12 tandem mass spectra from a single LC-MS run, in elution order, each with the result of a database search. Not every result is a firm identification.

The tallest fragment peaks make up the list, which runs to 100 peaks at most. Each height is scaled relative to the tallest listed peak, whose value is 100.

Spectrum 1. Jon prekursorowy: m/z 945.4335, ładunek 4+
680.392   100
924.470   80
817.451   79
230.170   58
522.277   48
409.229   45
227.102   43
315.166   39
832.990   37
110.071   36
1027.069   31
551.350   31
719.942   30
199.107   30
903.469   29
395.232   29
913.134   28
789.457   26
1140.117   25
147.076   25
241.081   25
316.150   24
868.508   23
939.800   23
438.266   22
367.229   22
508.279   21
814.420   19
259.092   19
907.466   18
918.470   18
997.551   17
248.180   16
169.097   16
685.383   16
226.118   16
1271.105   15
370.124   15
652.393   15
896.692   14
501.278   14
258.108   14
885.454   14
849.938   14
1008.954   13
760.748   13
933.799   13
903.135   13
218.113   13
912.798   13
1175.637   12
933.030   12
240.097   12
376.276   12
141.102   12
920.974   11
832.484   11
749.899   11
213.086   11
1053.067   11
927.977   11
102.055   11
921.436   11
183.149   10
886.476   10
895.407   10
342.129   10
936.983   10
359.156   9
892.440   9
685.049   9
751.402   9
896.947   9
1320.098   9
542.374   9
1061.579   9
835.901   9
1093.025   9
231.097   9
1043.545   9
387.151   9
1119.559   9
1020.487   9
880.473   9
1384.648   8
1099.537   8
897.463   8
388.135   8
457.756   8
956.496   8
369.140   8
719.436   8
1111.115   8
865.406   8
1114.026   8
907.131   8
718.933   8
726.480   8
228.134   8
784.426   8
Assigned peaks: 147.076 = y1 | 218.113 = y2 | 315.166 = y3 | 751.402 = y7 | 367.229 = b1 | 438.266 = b2 | 551.350 = b3 | 680.392 = b4 | 817.451 = b5 | 409.229 = b5²⁺ | 457.756 = b6²⁺ | 1043.545 = b7 | 522.277 = b7²⁺ | 508.279 = y5-NH3 | 936.983 = y18-H3PO4²⁺ | 652.393 = a4 | 789.457 = a5 | 102.055 = immonium E | 110.071 = immonium H | 230.170 = cleaved tag
Leading candidate: (+229.16)-HALEHPEPES(+79.97)EQNGLERPGS(+79.97)GRETPQ(+0.98)PIPAQ as its M+1 isotope
Confidence: less likely, 35%
Other candidates: (+229.16)-HALEHPEPES(+79.97)EQNGLERPGSGRET(+79.97)PQPIPAQ as its M+2 isotope, less likely, 20%; (+229.16)-HALEHPEPES(+79.97)EQN(+0.98)GLERPGS(+79.97)GRETPQPIPAQ as its M+1 isotope, less likely, 15%; (+229.16)-HALEHPEPESEQNGLERPGS(+79.97)GRET(+79.97)PQPIPAQ as its M+2 isotope, less likely, 10%

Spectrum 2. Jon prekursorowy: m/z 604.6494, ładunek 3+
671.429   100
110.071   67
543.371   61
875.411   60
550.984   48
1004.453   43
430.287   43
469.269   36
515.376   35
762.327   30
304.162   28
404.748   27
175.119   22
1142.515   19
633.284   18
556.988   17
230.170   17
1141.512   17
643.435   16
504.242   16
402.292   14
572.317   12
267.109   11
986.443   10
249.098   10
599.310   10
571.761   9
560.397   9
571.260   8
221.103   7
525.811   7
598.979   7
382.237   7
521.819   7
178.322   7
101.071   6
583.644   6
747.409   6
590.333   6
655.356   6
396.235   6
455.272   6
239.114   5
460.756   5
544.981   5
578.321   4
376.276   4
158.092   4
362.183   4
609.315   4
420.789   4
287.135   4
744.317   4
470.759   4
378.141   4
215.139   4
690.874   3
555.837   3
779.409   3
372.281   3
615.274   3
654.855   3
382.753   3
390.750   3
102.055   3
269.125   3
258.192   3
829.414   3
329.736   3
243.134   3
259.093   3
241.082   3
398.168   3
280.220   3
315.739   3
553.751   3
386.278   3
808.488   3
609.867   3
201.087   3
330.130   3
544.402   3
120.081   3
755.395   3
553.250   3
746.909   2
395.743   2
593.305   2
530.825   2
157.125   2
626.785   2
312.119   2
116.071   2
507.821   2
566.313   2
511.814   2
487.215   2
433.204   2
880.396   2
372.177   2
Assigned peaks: 175.119 = y1 | 304.162 = y2 | 433.204 = y3 | 504.242 = y4 | 633.284 = y5 | 762.327 = y6 | 875.411 = y7 | 1004.453 = y8 | 1141.512 = y9 | 571.260 = y9²⁺ | 430.287 = b1 | 543.371 = b2 | 671.429 = b3 | 808.488 = b4 | 404.748 = b4²⁺ | 469.269 = b5²⁺ | 525.811 = b6²⁺ | 590.333 = b7²⁺ | 654.855 = b8²⁺ | 158.092 = y1-NH3 | 287.135 = y2-NH3 | 487.215 = y4-NH3 | 615.274 = y5-H2O | 744.317 = y6-H2O | 986.443 = y8-H2O | 395.743 = b4-H2O²⁺ | 396.235 = b4-NH3²⁺ | 460.756 = b5-NH3²⁺ | 402.292 = a1 | 515.376 = a2 | 643.435 = a3 | 598.979 = parent-NH3³⁺ | 201.087 = internal-EA | 215.139 = internal-EL-CO | 239.114 = internal-HE-CO | 241.082 = internal-EE-H2O | 243.134 = internal-EL | 249.098 = internal-HE-H2O | 259.093 = internal-EE | 267.109 = internal-HE | 312.119 = internal-EEA-H2O | 330.130 = internal-EEA | 372.177 = internal-ELE | 101.071 = immonium Q | 102.055 = immonium E | 110.071 = immonium H | 230.170 = cleaved tag | 571.761 = y9²⁺ M+1 | 599.310 = parent-NH3³⁺ M+1 | 1142.515 = y9 M+1
Leading candidate: (+229.16)-K(+72.02)IQHELEEAEER
Confidence: less likely, 35%
Other candidates: (+229.16)-K(+72.02)LQHELEEAEER, less likely, 35%

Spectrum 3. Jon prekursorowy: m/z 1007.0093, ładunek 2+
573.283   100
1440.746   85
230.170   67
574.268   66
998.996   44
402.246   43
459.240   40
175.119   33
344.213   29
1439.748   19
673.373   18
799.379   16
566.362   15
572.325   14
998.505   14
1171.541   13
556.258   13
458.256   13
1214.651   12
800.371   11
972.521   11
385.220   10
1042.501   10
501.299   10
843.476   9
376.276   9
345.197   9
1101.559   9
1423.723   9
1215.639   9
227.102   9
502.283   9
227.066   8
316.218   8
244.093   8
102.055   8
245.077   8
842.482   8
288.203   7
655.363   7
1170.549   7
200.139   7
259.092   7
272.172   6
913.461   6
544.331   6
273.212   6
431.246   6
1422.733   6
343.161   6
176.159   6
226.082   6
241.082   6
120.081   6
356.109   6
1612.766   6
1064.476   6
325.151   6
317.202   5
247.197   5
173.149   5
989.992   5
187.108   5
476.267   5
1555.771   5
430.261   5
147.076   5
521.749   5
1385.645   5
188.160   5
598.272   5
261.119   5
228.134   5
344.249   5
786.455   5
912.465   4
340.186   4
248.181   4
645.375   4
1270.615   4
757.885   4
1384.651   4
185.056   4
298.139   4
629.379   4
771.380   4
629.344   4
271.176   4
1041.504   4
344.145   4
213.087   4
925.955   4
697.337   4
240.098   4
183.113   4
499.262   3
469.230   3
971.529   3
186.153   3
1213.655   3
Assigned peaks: 175.119 = y1 | 288.203 = y2 | 402.246 = y3 | 629.379 = y5 | 843.476 = y7 | 972.521 = y8 | 1101.559 = y9 | 1214.651 = y10 | 1440.746 = y12 | 1555.771 = y13 | 344.213 = b1 | 458.256 = b2 | 573.283 = b3 | 799.379 = b5 | 912.465 = b6 | 1041.504 = b7 | 1170.549 = b8 | 1384.651 = b10 | 271.176 = y2-NH3 | 385.220 = y3-NH3 | 499.262 = y4-NH3 | 1422.733 = y12-H2O | 1423.723 = y12-NH3 | 556.258 = b3-NH3 | 316.218 = a1 | 430.261 = a2 | 771.380 = a5 | 998.505 = parent-NH3²⁺ | 200.139 = internal-LN-CO | 213.087 = internal-DP | 227.102 = internal-PE | 228.134 = internal-LN | 241.082 = internal-EE-H2O | 259.092 = internal-EE | 340.186 = internal-PEL | 343.161 = internal-N(+0.98)LN | 344.145 = internal-EVN(+0.98) | 469.230 = internal-PELE | 598.272 = internal-PELEE | 697.337 = internal-PELEEV | 102.055 = immonium E | 230.170 = cleaved tag | 1385.645 = b10 M+1
Leading candidate: (+229.16)-NNDPELEEVN(+0.98)LNNIR
Confidence: about even, 55%

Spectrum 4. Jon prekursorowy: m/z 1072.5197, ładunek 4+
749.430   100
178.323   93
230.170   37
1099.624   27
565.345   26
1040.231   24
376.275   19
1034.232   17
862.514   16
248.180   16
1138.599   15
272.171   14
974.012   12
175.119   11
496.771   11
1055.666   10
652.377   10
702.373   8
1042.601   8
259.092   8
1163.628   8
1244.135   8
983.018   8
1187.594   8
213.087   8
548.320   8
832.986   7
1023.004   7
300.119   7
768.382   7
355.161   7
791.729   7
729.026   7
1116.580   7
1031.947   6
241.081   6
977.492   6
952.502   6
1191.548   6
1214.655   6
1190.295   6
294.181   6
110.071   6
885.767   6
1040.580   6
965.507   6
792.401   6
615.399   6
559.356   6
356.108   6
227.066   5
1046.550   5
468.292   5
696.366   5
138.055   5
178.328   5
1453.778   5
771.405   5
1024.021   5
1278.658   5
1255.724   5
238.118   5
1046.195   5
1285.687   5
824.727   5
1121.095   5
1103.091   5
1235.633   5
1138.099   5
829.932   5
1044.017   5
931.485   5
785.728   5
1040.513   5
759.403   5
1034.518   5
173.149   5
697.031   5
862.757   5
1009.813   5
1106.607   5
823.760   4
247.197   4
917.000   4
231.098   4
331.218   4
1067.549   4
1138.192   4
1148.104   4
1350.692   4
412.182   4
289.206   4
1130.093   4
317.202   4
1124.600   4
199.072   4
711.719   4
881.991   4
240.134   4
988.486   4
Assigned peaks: 175.119 = y1 | 272.171 = y2 | 468.292 = y4 | 565.345 = y5 | 652.377 = y6 | 749.430 = y7 | 862.514 = y8 | 1106.607 = y10 | 1163.628 = y11 | 1278.658 = y12 | 317.202 = b1 | 548.320 = y5-NH3 | 496.771 = y9-NH3²⁺ | 1042.601 = y10-CH4SO | 1099.624 = y11-CH4SO | 1214.655 = y12-CH4SO | 1285.687 = y13-CH4SO | 1453.778 = y15-CH4SO | 1046.550 = b7-H2O | 881.991 = b14-H3PO4²⁺ | 983.018 = b16-H3PO4²⁺ | 1023.004 = b16-H2O²⁺ | 1187.594 = b20-NH3²⁺ | 289.206 = a1 | 240.134 = internal-PAA | 294.181 = internal-PPV | 355.161 = internal-PAAD | 412.182 = internal-PAADG | 110.071 = immonium H | 230.170 = cleaved tag
Leading candidate: (+229.16)-SPLRT(+79.97)SLSSLRSEHSN(+0.98)GTVAPDS(+79.97)PAADGPM(+15.99)LPSPPVPR
Confidence: less likely, 30%
Other candidates: (+229.16)-SPLRT(+79.97)SLSSLRSEHSNGTVAPDS(+79.97)PAADGPM(+15.99)LPSPPVPR as its M+1 isotope, less likely, 10%; (+229.16)-SPLRTS(+79.97)LSSLRSEHSNGTVAPDS(+79.97)PAADGPM(+15.99)LPSPPVPR as its M+1 isotope, less likely, 5%; (+229.16)-SPLRTSLSSLRS(+79.97)EHSNGTVAPDS(+79.97)PAADGPM(+15.99)LPSPPVPR as its M+1 isotope, less likely, 5%

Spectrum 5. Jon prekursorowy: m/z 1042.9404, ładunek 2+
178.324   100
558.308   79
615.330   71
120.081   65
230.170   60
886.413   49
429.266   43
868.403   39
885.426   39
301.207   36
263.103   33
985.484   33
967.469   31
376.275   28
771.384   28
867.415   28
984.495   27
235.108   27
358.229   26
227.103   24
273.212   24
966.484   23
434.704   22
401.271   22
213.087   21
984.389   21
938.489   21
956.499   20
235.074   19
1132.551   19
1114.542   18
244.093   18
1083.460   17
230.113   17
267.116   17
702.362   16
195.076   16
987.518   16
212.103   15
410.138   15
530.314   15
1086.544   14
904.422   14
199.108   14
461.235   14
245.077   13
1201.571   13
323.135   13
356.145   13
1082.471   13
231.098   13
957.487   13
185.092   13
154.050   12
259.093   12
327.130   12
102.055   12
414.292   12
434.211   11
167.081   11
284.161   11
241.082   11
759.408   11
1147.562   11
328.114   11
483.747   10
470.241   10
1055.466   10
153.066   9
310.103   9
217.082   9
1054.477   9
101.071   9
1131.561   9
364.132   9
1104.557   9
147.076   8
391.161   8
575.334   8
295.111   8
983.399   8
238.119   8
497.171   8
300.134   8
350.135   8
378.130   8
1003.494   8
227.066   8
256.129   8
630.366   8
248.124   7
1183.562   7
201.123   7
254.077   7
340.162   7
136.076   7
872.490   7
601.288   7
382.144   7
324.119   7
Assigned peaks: 147.076 = y1 | 248.124 = y2 | 301.207 = b1 | 358.229 = b2 | 429.266 = b3 | 558.308 = b4 | 615.330 = b5 | 702.362 = b6 | 983.399 = b8 | 1082.471 = b9 | 230.113 = y2-H2O | 231.098 = y2-NH3 | 771.384 = b7-H3PO4 | 885.426 = b8-H3PO4 | 984.495 = b9-H3PO4 | 1131.561 = b10-H3PO4 | 273.212 = a1 | 401.271 = a3 | 530.314 = a4 | 1054.477 = a9 | 391.161 = internal-FDQ | 101.071 = immonium Q | 102.055 = immonium E | 120.081 = immonium F | 230.170 = cleaved tag
Leading candidate: (+229.16)-AGAEGSS(+79.97)NVFSMFDQTQ
Confidence: highly likely, 95%

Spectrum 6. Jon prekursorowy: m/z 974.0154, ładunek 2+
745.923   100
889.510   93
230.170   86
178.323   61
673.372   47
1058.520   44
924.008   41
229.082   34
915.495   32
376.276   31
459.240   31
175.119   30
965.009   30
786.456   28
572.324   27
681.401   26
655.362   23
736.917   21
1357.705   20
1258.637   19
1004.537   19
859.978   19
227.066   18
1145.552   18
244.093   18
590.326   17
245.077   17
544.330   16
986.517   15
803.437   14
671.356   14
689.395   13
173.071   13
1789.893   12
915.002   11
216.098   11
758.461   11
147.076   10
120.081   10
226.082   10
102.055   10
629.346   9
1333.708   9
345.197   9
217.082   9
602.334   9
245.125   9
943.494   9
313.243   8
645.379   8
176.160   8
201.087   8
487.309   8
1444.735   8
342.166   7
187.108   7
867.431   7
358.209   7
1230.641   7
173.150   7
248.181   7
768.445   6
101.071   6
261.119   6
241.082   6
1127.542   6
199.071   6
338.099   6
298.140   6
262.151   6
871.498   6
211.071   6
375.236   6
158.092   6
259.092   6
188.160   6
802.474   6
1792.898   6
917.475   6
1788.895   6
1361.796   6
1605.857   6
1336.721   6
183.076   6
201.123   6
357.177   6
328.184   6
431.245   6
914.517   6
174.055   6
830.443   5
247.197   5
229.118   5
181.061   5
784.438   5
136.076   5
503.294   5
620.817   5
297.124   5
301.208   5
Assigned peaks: 175.119 = y1 | 262.151 = y2 | 375.236 = y3 | 503.294 = y4 | 590.326 = y5 | 689.395 = y6 | 802.474 = y7 | 889.510 = y8 | 1004.537 = y9 | 943.494 = b5 | 1058.520 = b6 | 1145.552 = b7 | 1258.637 = b8 | 1357.705 = b9 | 1444.735 = b10 | 158.092 = y1-NH3 | 245.125 = y2-NH3 | 358.209 = y3-NH3 | 871.498 = y8-H2O | 986.517 = y9-H2O | 1127.542 = b7-H2O | 620.817 = b8-H2O²⁺ | 915.495 = a5 | 1230.641 = a8 | 965.009 = parent-H2O²⁺ | 101.071 = immonium Q | 102.055 = immonium E | 230.170 = cleaved tag
Leading candidate: (+229.16)-QLDEK(+100.02)DSLVSQLSR
Confidence: highly likely, 90%

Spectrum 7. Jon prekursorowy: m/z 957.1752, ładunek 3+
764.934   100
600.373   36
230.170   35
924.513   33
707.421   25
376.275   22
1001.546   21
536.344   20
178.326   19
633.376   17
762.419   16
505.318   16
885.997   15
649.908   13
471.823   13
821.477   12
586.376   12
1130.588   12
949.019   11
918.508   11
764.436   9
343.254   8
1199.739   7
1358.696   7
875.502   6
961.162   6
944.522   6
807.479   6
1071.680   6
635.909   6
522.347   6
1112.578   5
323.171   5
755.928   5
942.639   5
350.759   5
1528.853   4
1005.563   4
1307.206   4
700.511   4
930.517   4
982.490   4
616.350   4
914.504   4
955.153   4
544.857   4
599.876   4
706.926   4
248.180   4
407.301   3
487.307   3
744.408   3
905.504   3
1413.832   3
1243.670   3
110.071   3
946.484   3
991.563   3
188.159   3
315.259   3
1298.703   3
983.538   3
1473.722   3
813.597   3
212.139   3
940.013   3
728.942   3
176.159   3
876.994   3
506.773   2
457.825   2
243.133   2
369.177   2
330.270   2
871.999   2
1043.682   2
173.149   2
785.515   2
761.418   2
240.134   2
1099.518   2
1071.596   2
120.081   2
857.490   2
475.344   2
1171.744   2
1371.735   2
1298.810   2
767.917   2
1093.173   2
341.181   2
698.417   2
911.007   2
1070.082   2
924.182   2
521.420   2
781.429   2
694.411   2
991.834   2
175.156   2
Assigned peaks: 376.275 = y1 | 505.318 = y2 | 633.376 = y3 | 762.419 = y4 | 875.502 = y5 | 1099.518 = y7 | 343.254 = b1 | 700.511 = b2 | 350.759 = b2²⁺ | 813.597 = b3 | 407.301 = b3²⁺ | 942.639 = b4 | 471.823 = b4²⁺ | 1071.680 = b5 | 536.344 = b5²⁺ | 1199.739 = b6 | 600.373 = b6²⁺ | 1298.810 = b7 | 649.908 = b7²⁺ | 1413.832 = b8 | 707.421 = b8²⁺ | 1528.853 = b9 | 764.934 = b9²⁺ | 821.477 = b10²⁺ | 885.997 = b11²⁺ | 914.504 = b12²⁺ | 487.307 = y2-H2O | 616.350 = y3-NH3 | 744.408 = y4-H2O | 857.490 = y5-H2O | 944.522 = y6-H3PO4 | 1001.546 = y7-H3PO4 | 1130.588 = y8-H3PO4 | 1243.670 = y9-H3PO4 | 1358.696 = y10-H3PO4 | 1473.722 = y11-H3PO4 | 698.417 = b8-H2O²⁺ | 755.928 = b9-H2O²⁺ | 876.994 = b11-H2O²⁺ | 905.504 = b12-H2O²⁺ | 949.019 = b13-H3PO4²⁺ | 1005.563 = b14-H3PO4²⁺ | 1070.082 = b15-H3PO4²⁺ | 315.259 = a1 | 1043.682 = a5 | 1171.744 = a6 | 924.513 = parent-H3PO4³⁺ | 243.133 = internal-LE | 230.170 = cleaved tag
Leading candidate: (+229.16)-IK(+229.16)LEQ(+0.98)QVDDLEGS(+79.97)LEQEK(+229.16)
Confidence: highly likely, 90%

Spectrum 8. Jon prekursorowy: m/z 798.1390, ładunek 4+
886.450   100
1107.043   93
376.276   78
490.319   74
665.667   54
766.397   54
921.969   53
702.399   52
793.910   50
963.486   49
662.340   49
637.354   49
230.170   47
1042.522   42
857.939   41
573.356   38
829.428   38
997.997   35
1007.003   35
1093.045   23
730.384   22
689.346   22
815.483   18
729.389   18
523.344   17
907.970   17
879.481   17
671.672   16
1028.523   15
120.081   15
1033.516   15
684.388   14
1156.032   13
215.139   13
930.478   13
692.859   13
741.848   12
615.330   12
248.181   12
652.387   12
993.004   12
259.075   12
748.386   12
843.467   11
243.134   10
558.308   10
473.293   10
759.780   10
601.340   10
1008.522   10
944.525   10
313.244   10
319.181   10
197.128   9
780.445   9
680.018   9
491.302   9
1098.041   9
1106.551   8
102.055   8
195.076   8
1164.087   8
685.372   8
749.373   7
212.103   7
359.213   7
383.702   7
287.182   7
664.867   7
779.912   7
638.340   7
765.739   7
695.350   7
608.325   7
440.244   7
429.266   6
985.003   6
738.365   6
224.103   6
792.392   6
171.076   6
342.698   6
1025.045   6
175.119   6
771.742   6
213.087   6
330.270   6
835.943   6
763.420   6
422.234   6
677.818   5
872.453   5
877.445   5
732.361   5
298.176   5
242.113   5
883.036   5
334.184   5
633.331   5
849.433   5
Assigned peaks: 376.276 = y1 | 490.319 = y2 | 637.354 = y3 | 319.181 = y3²⁺ | 766.397 = y4 | 383.702 = y4²⁺ | 879.481 = y5 | 440.244 = y5²⁺ | 1008.522 = y6 | 359.213 = b1 | 601.340 = b3 | 730.384 = b4 | 843.467 = b5 | 608.325 = b8²⁺ | 664.867 = b9²⁺ | 729.389 = b10²⁺ | 793.910 = b11²⁺ | 829.428 = b12²⁺ | 857.939 = b13²⁺ | 886.450 = b14²⁺ | 921.969 = b15²⁺ | 1156.032 = b19²⁺ | 473.293 = y2-NH3 | 573.356 = y3-CH4SO | 287.182 = y3-CH4SO²⁺ | 702.399 = y4-CH4SO | 748.386 = y4-H2O | 749.373 = y4-NH3 | 815.483 = y5-CH4SO | 944.525 = y6-CH4SO | 689.346 = y11-H3PO4²⁺ | 849.433 = b13-NH3²⁺ | 877.445 = b14-H2O²⁺ | 963.486 = b16-H3PO4²⁺ | 1007.003 = b17-H3PO4²⁺ | 1042.522 = b18-H3PO4²⁺ | 1107.043 = b19-H3PO4²⁺ | 215.139 = internal-LE-CO | 243.134 = internal-LE | 102.055 = immonium E | 230.170 = cleaved tag
Leading candidate: (+229.16)-ELEEISERLEEAGGAT(+79.97)SAQ(+0.98)IEM(+15.99)NK(+229.16)
Confidence: highly likely, 85%

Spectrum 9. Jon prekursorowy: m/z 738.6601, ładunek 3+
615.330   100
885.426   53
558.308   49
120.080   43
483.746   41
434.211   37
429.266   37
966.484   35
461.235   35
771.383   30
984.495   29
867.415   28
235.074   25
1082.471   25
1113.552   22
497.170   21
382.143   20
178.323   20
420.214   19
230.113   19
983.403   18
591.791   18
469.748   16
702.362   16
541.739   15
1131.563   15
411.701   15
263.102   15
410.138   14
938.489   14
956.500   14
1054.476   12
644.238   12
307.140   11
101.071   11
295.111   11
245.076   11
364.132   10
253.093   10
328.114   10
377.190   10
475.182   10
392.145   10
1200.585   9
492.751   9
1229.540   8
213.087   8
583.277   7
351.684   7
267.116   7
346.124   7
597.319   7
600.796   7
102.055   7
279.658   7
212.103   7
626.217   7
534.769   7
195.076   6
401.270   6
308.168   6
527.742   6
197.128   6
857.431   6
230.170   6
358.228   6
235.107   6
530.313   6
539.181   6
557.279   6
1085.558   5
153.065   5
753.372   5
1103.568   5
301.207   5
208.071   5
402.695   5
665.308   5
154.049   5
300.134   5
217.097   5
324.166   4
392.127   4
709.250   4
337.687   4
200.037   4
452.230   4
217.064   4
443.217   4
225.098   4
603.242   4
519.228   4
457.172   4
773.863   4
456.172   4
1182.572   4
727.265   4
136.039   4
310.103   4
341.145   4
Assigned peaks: 301.207 = b1 | 358.228 = b2 | 429.266 = b3 | 558.308 = b4 | 615.330 = b5 | 702.362 = b6 | 983.403 = b8 | 1082.471 = b9 | 1229.540 = b10 | 597.319 = b5-H2O | 771.383 = b7-H3PO4 | 885.426 = b8-H3PO4 | 984.495 = b9-H3PO4 | 1131.563 = b10-H3PO4 | 401.270 = a3 | 530.313 = a4 | 1054.476 = a9 | 364.132 = internal-FSM(+15.99)-H2O | 382.143 = internal-FSM(+15.99) | 410.138 = internal-M(+15.99)FD | 497.170 = internal-SM(+15.99)FD | 101.071 = immonium Q | 102.055 = immonium E | 120.080 = immonium F | 230.170 = cleaved tag
Leading candidate: (+229.16)-AGAEGSS(+79.97)NVFSM(+15.99)FDQTQI
Confidence: almost certain, 98%

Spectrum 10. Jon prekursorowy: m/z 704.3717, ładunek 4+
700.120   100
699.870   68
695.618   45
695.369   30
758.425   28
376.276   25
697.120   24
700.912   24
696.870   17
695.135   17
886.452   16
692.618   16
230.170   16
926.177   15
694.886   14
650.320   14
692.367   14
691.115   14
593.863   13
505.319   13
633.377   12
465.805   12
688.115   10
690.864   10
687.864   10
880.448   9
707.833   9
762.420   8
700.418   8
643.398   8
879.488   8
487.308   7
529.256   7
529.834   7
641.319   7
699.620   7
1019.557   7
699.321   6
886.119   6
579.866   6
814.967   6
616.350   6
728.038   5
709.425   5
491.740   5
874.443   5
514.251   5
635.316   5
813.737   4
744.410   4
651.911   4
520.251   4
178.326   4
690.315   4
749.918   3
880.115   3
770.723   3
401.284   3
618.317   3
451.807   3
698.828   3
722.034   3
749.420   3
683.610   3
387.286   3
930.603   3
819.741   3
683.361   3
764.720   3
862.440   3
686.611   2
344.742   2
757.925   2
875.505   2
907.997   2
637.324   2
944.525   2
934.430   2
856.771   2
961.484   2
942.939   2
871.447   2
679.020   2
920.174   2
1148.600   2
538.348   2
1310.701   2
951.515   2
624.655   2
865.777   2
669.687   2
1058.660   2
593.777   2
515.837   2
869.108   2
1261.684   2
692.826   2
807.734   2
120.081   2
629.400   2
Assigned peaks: none
Leading candidate: no confident match

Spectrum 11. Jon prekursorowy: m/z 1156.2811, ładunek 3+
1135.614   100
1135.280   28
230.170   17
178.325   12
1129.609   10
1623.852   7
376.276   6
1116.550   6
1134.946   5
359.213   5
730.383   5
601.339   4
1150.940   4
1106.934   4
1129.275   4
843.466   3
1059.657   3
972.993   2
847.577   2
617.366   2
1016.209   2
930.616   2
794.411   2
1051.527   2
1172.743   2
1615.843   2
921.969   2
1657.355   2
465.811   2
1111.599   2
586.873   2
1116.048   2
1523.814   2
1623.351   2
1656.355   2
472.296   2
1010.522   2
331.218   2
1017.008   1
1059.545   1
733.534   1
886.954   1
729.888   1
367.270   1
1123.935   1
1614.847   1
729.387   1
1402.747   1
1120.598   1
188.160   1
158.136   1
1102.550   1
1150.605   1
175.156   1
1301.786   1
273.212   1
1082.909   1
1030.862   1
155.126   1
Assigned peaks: 376.276 = y1 | 733.534 = y2 | 367.270 = y2²⁺ | 847.577 = y3 | 359.213 = b1 | 472.296 = b2 | 601.339 = b3 | 730.383 = b4 | 843.466 = b5 | 1059.545 = b7 | 729.387 = b10²⁺ | 921.969 = b15²⁺ | 1051.527 = b18²⁺ | 1116.048 = b19²⁺ | 930.616 = y4-CH4SO | 1059.657 = y5-CH4SO | 1172.743 = y6-CH4SO | 1301.786 = y7-CH4SO | 331.218 = a1 | 1134.946 = parent-CH4SO³⁺ | 1150.605 = parent-NH3³⁺ | 230.170 = cleaved tag | 729.888 = b10²⁺ M+1 | 1150.940 = parent-NH3³⁺ M+1
Leading candidate: (+229.16)-ELEEISERLEEAGGATSAQ(+0.98)IEM(+15.99)NK(+229.16)K(+229.16)
Confidence: less likely, 35%
Other candidates: (+229.16)-ELEEISERLEEAGGATSAQIEM(+15.99)NK(+229.16)K(+229.16) as its M+1 isotope, less likely, 5%

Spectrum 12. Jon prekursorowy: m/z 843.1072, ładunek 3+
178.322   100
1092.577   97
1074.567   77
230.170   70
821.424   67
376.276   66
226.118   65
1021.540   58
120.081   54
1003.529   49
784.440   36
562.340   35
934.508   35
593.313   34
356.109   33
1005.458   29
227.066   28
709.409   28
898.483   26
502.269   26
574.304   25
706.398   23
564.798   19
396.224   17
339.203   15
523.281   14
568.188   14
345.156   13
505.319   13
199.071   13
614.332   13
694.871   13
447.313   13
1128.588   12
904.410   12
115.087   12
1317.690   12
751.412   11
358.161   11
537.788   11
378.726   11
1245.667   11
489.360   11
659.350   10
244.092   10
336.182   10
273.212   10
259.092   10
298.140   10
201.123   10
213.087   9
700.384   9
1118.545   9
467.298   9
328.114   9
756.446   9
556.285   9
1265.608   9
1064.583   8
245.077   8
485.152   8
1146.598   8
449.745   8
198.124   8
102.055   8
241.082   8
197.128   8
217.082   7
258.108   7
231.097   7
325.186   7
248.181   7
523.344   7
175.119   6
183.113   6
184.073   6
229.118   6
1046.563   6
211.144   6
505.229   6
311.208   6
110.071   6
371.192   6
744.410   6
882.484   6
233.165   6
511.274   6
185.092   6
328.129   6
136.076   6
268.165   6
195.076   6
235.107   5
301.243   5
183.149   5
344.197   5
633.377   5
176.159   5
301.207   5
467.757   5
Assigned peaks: 376.276 = y1 | 505.319 = y2 | 562.340 = y3 | 709.409 = y4 | 574.304 = b4 | 784.440 = b6 | 898.483 = b7 | 1146.598 = b9 | 1245.667 = b10 | 1128.588 = b9-H2O | 756.446 = a6 | 102.055 = immonium E | 120.081 = immonium F | 230.170 = cleaved tag
Leading candidate: (+229.16)-EASGPINFTVFLT(+79.97)MFGEK(+229.16) as its M+1 isotope
Confidence: about even, 55%
Other candidates: (+229.16)-EASGPINFT(+79.97)VFLTMFGEK(+229.16) as its M+1 isotope, less likely, 35%

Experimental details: The sample is from Mus musculus. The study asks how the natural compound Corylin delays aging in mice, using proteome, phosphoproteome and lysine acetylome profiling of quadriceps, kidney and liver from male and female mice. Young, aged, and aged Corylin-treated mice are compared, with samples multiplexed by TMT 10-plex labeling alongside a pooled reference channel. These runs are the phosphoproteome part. Sample details: strain: C57BL/6J; material: quadriceps muscle; extract: TiO2 phosphopeptide enrichment (acetyl-lysine flow-through); sex: male; mixed groups: young, aged, aged + Corylin, pooled reference. The protease used was trypsin. Acquisition instrument: Orbitrap Fusion Lumos.